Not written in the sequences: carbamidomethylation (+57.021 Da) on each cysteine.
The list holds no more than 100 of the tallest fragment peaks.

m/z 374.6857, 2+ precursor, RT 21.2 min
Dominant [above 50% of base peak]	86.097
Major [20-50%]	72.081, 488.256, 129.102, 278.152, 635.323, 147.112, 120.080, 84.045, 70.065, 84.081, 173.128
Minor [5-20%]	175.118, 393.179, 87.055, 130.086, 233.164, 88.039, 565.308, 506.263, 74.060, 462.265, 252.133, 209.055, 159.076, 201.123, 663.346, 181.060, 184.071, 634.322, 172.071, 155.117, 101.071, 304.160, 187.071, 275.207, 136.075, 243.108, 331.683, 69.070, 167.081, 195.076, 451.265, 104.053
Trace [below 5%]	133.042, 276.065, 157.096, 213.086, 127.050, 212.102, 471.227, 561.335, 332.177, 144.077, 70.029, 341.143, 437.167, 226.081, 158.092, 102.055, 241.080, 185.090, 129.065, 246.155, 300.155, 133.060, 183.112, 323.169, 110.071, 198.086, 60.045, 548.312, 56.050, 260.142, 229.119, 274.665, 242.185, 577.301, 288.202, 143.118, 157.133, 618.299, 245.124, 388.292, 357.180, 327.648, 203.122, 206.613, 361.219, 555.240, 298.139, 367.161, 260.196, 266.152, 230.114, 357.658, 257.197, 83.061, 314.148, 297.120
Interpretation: NGAIDMK, 0.99
Chemical formula: C30H53N9O11S
Mass error: -2.2 ppm
Cleavages seen: 6 of 6
Protein: Glycine cleavage system P protein (MEDL_18607, A0A8S3R8L1)
Location: 656-662
Protein's organism: Mytilus edulis
Measured neutral mass: 747.357 Da
Order taken from the database: none
Peaks accounted for: imm(K-NH3) 84.081, imm(L/I) 86.097, a1+ 87.055, imm(D) 88.039, imm(M) 104.053, y1-H2O+ 129.102, y1-NH3+ 130.086, a2+ 144.077, y1+ 147.112, b2+ 172.071, b3-NH3+ 226.081, b3+ 243.108, y4-NH3++ 245.124, y2-H2O+ 260.142, y2+ 278.152, internal AID 300.155, y3+ 393.179, y4-H2O+ 488.256, y4+ 506.263, y5+ 577.301, y6+ 634.322

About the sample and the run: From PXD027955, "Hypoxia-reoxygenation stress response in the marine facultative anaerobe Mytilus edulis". In terms of species, the sample is from Mytilus edulis. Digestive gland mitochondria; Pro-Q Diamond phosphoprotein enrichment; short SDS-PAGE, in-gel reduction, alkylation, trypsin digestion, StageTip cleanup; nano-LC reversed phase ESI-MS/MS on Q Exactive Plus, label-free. Sample details: material: digestive gland mitochondria; extract: phosphoprotein enrichment; treatment: hypoxia-reoxygenation (10 min anoxia, 15 min reoxygenation). The proteins had been digested by trypsin.